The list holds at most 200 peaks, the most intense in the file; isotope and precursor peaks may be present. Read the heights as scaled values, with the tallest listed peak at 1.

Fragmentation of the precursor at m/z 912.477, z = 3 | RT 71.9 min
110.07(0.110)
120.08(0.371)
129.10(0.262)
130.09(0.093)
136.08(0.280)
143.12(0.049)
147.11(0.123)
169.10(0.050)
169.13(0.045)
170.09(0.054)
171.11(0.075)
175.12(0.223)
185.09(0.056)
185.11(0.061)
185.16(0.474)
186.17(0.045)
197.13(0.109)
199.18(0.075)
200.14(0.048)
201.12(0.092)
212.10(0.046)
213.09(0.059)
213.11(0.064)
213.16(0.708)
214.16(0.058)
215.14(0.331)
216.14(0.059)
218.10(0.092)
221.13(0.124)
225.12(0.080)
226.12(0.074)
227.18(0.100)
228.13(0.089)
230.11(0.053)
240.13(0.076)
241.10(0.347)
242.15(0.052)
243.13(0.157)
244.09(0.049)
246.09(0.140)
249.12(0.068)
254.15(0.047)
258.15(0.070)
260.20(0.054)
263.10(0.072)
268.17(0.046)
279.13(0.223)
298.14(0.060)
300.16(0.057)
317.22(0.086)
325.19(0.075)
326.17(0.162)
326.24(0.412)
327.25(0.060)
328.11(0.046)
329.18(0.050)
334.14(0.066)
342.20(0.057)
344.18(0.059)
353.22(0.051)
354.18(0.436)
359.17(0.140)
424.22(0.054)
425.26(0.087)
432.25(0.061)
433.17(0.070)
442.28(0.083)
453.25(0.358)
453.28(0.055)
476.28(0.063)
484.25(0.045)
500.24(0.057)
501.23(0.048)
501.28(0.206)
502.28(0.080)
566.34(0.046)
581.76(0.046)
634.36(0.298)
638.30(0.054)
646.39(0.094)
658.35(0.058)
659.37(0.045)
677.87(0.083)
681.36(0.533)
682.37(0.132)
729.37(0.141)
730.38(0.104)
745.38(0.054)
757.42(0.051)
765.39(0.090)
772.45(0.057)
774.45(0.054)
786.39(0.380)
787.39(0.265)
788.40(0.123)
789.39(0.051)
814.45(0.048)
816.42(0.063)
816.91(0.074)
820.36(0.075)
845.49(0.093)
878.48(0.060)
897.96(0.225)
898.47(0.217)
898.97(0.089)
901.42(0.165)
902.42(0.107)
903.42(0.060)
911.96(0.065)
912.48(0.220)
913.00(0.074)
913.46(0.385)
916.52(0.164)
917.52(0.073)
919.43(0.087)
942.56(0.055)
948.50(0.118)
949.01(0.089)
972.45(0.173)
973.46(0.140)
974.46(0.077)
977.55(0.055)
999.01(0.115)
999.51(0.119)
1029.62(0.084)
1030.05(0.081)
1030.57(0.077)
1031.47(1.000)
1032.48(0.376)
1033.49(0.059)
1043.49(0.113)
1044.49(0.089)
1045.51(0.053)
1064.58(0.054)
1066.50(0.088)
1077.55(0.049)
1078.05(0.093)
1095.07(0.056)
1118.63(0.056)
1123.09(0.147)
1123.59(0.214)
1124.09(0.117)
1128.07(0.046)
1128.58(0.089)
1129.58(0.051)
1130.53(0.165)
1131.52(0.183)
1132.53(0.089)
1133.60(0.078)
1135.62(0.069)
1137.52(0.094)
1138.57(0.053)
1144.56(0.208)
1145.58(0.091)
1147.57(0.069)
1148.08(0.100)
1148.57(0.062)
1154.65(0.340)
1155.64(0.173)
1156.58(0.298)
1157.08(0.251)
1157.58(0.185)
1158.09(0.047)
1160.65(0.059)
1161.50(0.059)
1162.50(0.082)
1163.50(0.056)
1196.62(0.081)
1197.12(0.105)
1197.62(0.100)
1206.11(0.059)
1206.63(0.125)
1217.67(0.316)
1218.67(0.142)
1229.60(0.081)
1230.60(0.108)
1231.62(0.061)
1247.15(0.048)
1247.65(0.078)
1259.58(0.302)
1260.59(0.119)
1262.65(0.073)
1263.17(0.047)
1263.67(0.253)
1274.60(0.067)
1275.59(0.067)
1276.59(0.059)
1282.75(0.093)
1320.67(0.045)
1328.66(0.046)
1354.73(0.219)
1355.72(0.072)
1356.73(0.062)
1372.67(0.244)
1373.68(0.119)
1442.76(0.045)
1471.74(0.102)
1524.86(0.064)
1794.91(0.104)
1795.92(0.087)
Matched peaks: 147.11 is y1, 260.20 is y2, 317.22 is y3, 432.25 is y4, 659.37 is y6, 772.45 is y7, 942.56 is y9, 1154.65 is y11, 1524.86 is y14, 1030.05 is y19^2, 1123.09 is y21^2, 1196.62 is y22^2, 1247.15 is y23^2, 243.13 is b2, 344.18 is b3, 129.10 is y1-H2O, 130.09 is y1-NH3, 225.12 is b2-H2O, 326.17 is b3-H2O, 1229.60 is b23-H2O^2, 215.14 is a2, 120.08 is imm F, 136.08 is imm Y, 216.14 is a2 M+1, 1123.59 is y21^2 M+1, 1124.09 is y21^2 M+2, 1155.64 is y11 M+1, 1197.12 is y22^2 M+1, 1197.62 is y22^2 M+2, 1247.65 is y23^2 M+1
ID: ELTFGEYSNGIEIKPDAVLNLDGLK [90%]
Monoisotopic mass: 2734.4065 Da | Matched intensity: 16% | Cleavages seen: 13 of 24 | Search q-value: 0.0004 | Protein: MBL fold metallo-hydrolase (GQ588_08955, A0A857DJT1) | Residues: 101-125 | Organism: Dehalobacter restrictus | Observed mass: 2734.409 Da | Stretches of unproven order: E1-L2, G5-E6, Y7-I11, E12-K14, P15-D16, A17-V18, N20-L21

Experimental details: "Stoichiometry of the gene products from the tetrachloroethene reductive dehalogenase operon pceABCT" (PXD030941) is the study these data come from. Species: Dehalobacter restrictus. enzyme=trypsin. Instrument: Orbitrap Exploris 480 (fragmentation by HCD).